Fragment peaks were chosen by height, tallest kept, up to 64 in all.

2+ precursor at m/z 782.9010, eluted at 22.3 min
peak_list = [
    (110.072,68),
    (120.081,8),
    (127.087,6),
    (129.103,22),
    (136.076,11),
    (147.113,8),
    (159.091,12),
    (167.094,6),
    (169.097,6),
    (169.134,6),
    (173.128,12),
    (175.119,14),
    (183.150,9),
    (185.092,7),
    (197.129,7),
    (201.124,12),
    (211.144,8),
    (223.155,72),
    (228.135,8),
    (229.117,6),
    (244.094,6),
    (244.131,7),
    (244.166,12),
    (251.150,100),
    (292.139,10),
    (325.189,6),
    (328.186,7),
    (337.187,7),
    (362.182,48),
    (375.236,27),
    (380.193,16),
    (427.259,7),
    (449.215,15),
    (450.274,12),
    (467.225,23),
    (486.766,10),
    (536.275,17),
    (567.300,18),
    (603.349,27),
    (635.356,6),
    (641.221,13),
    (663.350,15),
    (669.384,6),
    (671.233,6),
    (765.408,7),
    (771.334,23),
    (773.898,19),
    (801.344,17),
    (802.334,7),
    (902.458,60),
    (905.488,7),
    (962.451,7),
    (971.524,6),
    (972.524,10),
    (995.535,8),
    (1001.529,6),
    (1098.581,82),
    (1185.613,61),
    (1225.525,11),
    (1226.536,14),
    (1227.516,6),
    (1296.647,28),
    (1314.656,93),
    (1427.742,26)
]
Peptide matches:
1. HLESPVPSDIDISR | 0.99
Formula: C67H109N19O24
Theoretical neutral mass: 1563.7893 Da
Precursor error: -1.2 ppm
Intensity explained: 70%
Cleavages seen: 9 of 13
From protein: C-1-tetrahydrofolate synthase, mitochondrial (MIS1, P09440)
Protein positions: 339-352
Annotated peaks:
* 251.15 = b_2
* 1314.66 = y_12
* 1098.58 = y_10
* 223.16 = a_2
* 110.07 = imm. H
* 1185.61 = y_11
* 902.46 = y_8
* 362.18 = b_3-H2O
* 1296.65 = y_12-H2O
* 375.24 = y_3
* 603.35 = y_5
* 1427.74 = y_13
* 467.23 = b_4
* 773.90 = parent-H2O^2
* 380.19 = b_3
* 449.22 = b_4-H2O
* 663.35 = b_6
* 175.12 = y_1
* 173.13 = IS-CO internal
* 201.12 = IS internal
* 197.13 = PV internal
* 962.45 = b_9
* 185.09 = SP internal
* 635.36 = a_6
* 1001.53 = y_9
* 229.12 = DI internal
* 169.13 = PV-CO internal

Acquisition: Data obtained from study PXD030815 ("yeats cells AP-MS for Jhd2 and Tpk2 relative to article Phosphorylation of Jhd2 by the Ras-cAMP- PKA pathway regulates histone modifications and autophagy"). Sampled organism(s): Saccharomyces cerevisiae. Conditions of this sample: material: affinity-purified protein complexes from cell lysate; medium: YPD rich medium; time: grown to OD600 1.0; extract: anti-FLAG or IgG bead affinity purification, on-bead trypsin digest. Protease: trypsin. Instrument used: Q Exactive HF. Fragmentation used: HCD.